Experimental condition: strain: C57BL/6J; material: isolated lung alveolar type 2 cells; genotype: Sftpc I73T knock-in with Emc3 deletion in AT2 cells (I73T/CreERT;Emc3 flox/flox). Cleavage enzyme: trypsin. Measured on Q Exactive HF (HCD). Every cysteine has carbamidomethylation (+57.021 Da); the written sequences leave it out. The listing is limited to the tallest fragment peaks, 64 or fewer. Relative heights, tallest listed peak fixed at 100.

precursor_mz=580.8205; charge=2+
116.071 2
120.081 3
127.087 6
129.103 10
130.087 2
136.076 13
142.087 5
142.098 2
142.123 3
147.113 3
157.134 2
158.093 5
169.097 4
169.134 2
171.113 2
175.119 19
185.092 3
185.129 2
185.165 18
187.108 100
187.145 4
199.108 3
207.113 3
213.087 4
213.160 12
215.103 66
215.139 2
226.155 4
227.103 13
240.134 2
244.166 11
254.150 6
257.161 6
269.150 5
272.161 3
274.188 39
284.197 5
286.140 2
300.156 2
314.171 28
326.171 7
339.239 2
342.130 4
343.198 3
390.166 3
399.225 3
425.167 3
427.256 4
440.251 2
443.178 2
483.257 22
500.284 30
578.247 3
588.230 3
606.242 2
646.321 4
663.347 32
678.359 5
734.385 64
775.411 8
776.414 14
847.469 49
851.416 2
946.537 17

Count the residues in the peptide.
10 residues.

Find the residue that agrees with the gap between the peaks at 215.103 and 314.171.
The interval measures 99.068 and matches valine (V), residue mass 99.068.

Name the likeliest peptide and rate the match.
  DVVLAYPEVR, almost certain

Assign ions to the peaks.
y1 (175.119); y2 (274.188); y4 (500.284); y5 (663.347); y6 (734.385); y7 (847.469); y8 (946.537); b2 (215.103); b3 (314.171); b4 (427.256); y1-NH3 (158.093); y2-NH3 (257.161); y4-NH3 (483.257); y5-NH3 (646.321); a2 (187.108); internal LA-CO (157.134); internal LA (185.129); internal VL-CO (185.165); internal PE-CO (199.108); internal VL (213.160); internal PE (227.103); internal VLA (284.197); internal PEV (326.171); internal YPE (390.166); imm Y (136.076)